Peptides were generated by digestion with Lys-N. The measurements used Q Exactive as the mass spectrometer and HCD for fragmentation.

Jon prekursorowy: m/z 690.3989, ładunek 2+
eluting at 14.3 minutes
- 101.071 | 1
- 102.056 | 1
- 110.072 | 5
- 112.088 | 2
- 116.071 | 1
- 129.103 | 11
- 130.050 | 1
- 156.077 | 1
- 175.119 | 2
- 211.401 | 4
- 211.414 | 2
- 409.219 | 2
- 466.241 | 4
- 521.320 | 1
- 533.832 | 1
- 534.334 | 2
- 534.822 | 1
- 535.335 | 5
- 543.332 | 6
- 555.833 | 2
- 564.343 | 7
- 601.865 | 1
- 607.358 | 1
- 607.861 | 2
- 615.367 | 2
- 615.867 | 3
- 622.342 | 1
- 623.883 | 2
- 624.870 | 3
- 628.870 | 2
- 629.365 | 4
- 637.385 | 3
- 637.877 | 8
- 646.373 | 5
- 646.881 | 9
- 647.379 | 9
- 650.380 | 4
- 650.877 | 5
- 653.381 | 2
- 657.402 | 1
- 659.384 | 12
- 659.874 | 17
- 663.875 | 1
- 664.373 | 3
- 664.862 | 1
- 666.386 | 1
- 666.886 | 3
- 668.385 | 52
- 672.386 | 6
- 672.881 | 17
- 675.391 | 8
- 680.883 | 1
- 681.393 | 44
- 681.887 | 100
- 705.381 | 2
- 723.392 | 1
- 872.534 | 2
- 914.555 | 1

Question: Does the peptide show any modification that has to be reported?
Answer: None to report.

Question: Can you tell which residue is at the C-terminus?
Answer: Residue: serine (S).

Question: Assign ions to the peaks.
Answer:
y3 +RFS 409.219
y4 +G 466.241
y5 +R 622.342
y6 +T 723.392
b6 657.402
b8 +TR 914.555
b10 2+ +GR 564.343
b11 2+ +F 637.877
y6-H2O 705.381
b10-NH3 2+ 555.833
b11-H2O 2+ 628.870
b11-NH3 2+ 629.365
parent-H2O 2+ 681.393
parent-NH3 2+ 681.887
imm. R-NH3 112.088

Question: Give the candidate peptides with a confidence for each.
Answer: KSLATRTRGRFS, confident

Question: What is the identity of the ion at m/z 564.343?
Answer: Peak at m/z 564.343, assigned b10 2+: the first 10 residues (KSLATRTRGR), charge 2+.

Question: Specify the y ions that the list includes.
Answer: y3, y4, y5 and y6.

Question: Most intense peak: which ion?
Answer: m/z 681.887 is due to parent-NH3 2+, that is, the whole peptide after loss of ammonia.

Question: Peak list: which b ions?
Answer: b6, b8, b10 and b11.